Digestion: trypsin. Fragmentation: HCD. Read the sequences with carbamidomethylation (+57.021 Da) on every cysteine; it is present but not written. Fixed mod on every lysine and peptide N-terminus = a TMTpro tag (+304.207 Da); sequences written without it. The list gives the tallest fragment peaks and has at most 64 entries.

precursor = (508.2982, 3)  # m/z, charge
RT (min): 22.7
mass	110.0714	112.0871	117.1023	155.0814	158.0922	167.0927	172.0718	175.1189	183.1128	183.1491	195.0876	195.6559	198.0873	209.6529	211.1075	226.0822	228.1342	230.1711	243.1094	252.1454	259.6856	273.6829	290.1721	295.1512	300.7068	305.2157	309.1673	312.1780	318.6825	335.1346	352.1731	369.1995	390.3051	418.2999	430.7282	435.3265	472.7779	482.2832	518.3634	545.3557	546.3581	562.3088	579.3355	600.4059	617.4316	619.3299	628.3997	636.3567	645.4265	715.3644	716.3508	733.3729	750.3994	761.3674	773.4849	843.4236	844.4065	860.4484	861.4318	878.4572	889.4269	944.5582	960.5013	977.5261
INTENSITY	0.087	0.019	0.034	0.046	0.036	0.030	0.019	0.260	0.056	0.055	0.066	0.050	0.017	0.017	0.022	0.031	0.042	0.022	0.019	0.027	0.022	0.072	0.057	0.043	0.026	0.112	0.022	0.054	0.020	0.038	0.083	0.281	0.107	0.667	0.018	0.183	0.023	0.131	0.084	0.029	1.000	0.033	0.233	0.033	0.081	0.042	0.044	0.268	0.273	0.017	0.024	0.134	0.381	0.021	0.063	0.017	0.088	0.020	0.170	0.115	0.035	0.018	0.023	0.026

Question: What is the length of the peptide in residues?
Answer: A total of 11 residues.

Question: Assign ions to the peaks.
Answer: 110.0714: imm(H); 112.0871: imm(R-NH3); 155.0814: int. GP; 158.0922: y1-NH3; 167.0927: int. GH-CO; 172.0718: int. NG; 175.1189: y1; 195.0876: int. GH; 228.1342: int. QV; 243.1094: int. QN; 290.1721: y5++; 295.1512: y2-NH3; 305.2157: cleaved tag; 312.1780: y2; 318.6825: y6++; 352.1731: y3-NH3; 369.1995: y3; 390.3051: a1; 418.2999: b1; 482.2832: y4; 518.3634: a2; 546.3581: b2; 562.3088: y5-NH3; 579.3355: y5; 617.4316: a3; 619.3299: y6-NH3; 628.3997: b3-NH3; 636.3567: y6; 645.4265: b3; 733.3729: y7-NH3; 750.3994: y7; 773.4849: b4; 861.4318: y8-NH3; 878.4572: y8; 960.5013: y9-NH3; 977.5261: y9

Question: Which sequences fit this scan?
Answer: LQVQNGPIGHR
Certainty: 99%

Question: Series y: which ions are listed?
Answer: y1, y2, y3, y4, y5, y6, y7, y8 and y9.

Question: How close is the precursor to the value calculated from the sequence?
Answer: Calculation gives m/z 508.2973, hence an error of +1.8 ppm.

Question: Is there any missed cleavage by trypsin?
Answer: There are none.

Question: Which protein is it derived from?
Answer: Synaptojanin-2-binding protein (SYNJ2BP, P57105), residues 100 to 110.